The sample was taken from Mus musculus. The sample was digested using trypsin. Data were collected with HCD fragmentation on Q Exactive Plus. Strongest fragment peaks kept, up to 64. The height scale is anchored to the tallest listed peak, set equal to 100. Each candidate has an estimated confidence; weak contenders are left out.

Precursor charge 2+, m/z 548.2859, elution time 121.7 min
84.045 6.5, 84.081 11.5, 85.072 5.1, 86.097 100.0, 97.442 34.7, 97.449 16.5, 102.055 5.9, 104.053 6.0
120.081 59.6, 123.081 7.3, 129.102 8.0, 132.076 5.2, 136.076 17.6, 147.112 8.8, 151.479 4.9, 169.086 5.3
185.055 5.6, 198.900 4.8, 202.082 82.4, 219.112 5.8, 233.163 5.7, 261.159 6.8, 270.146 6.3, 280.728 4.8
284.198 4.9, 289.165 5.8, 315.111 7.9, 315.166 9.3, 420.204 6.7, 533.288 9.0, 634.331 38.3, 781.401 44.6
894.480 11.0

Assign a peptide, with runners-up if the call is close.
SNIFTLMNR, firm

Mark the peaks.
289.165 y2 +NR; 420.204 y3 +M; 533.288 y4 +L; 634.331 y5 +T; 781.401 y6 +F; 894.480 y7 +I; 202.082 b2 +SN; 315.166 b3 +I; 185.055 b2-NH3; 233.163 internal IF-CO; 261.159 internal IF; 86.097 imm L/I; 104.053 imm M; 120.081 imm F

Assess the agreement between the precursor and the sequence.
+2.7 ppm, based on a calculated m/z of 548.2844.

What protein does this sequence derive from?
ArfGAP with GTPase domain, ankyrin repeat and PH domain 3 (Agap3, A0A1D5RMG4), residues 371 to 379.

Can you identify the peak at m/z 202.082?
m/z 202.082 = b2; the first 2 residues (SN), charge 1+.

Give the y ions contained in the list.
y2, y3, y4, y5, y6 and y7.